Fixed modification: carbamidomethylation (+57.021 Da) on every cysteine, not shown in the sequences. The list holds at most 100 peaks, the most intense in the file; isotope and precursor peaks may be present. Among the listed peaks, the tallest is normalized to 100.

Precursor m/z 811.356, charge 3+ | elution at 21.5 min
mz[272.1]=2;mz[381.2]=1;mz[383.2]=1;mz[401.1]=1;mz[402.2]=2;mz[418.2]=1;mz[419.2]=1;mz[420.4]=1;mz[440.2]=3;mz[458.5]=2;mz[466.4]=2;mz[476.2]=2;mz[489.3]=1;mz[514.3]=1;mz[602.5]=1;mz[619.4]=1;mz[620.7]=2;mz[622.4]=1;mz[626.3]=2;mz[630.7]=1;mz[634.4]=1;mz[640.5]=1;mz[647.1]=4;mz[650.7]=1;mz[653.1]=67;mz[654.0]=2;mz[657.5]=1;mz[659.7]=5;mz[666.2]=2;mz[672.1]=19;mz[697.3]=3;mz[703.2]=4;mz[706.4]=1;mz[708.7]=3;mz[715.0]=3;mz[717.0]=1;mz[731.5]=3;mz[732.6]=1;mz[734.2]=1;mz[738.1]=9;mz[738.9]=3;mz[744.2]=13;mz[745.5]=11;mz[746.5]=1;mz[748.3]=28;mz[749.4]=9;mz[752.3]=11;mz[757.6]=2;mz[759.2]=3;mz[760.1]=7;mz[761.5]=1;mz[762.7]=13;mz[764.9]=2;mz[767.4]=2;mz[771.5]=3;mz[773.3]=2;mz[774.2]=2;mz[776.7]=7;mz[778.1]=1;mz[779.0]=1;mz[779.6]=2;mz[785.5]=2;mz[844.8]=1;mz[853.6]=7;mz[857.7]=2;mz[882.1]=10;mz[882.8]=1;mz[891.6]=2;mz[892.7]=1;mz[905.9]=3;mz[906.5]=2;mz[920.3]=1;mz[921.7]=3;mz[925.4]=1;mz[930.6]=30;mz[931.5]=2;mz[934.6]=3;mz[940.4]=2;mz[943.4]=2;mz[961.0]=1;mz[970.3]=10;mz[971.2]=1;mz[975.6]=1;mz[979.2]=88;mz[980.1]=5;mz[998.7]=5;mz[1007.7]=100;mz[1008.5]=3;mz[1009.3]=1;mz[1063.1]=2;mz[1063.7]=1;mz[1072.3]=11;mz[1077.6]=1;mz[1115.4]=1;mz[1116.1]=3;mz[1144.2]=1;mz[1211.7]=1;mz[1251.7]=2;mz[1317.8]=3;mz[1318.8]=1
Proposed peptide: DSSEGPPGSEGDGGGQSKPSSGGGVDK, very high
Modifications: none
Formula: C95H150N30O45
Explained intensity: 62%
Cleavages seen: 9 of 26
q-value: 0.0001
From protein: SNF-related serine/threonine-protein kinase (Snrk, Q8VDU5)
Species: Mus musculus
Precursor neutral mass: 2431.046 Da
Residues the ladder does not order: D1-S2, S9-E10, G11-D12, G13-K27
Fragment ions: 476.2 (b5), 653.1 (y22^3), 672.1 (y23^3), 738.1 (y25-18^3), 744.2 (y25^3), 745.5 (y17^2), 853.6 (y19^2), 882.1 (y20^2), 930.6 (y21^2), 979.2 (y22^2), 1007.7 (y23^2), 1063.1 (y24-18^2), 1072.3 (y24^2), 1317.8 (y15), 1318.8 (y15 isotope)

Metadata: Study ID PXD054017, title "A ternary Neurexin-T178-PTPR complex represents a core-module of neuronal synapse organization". Species listed for the study: Mus musculus and Rattus norvegicus. Recorded for this sample: material: brain membrane fraction; treatment: control IgG affinity purification; method: Orbitrap Elite, CID top10. For digestion, trypsin was used. Fragmentation type: CID. Fragment tolerance: 0.5 m/z.